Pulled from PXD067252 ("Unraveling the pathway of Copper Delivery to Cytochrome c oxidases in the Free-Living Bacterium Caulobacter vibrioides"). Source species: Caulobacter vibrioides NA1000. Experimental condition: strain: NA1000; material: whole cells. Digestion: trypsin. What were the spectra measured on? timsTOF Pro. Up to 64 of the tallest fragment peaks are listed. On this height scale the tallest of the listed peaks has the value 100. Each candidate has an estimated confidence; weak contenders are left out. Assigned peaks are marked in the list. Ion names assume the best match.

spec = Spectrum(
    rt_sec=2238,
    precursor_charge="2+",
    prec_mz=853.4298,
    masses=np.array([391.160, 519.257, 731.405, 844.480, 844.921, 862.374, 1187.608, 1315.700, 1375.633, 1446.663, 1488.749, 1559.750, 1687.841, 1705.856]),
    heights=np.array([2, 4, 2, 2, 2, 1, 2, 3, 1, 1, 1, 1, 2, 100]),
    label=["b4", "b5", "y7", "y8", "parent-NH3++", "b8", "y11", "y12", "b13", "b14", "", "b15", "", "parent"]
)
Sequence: FAGDKPMDLTNNAALK
Estimated confidence: probable, 90%
PTMs: none
Formula: C74H120N20O24S
Calculated monoisotopic mass: 1704.8505 Da
Precursor error: -3.2 ppm
Bond coverage: 7 of 15
Precursor neutral mass: 1704.845 Da